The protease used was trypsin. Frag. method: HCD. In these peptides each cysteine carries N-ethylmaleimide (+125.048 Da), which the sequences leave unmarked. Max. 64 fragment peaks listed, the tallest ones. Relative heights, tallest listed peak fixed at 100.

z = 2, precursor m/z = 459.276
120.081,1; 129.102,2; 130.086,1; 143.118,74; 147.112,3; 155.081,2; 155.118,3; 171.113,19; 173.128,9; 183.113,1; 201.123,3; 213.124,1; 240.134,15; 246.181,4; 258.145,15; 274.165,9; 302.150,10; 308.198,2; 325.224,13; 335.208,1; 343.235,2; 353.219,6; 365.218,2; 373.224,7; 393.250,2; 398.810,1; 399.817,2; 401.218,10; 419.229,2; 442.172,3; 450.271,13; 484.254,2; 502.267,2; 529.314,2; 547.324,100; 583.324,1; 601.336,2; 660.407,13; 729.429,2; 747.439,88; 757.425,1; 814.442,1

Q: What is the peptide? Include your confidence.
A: GLSLPGFVK
Chance of being right: 99%

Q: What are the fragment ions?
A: imm F (120.081); y1-H2O (129.102); y1-NH3 (130.086); a2 (143.118); y1 (147.112); internal PG (155.081); b2 (171.113); internal LS-CO (173.128); internal LS-H2O (183.113); internal LS (201.123); b3-H2O (240.134); y2 (246.181); b3 (258.145); y5++ (274.165); internal PGF (302.150); b4-H2O (353.219); y7-H2O++ (365.218); y3 (393.250); internal PGFV (401.218); y4 (450.271); y5 (547.324); y6 (660.407); y7-H2O (729.429); y7 (747.439)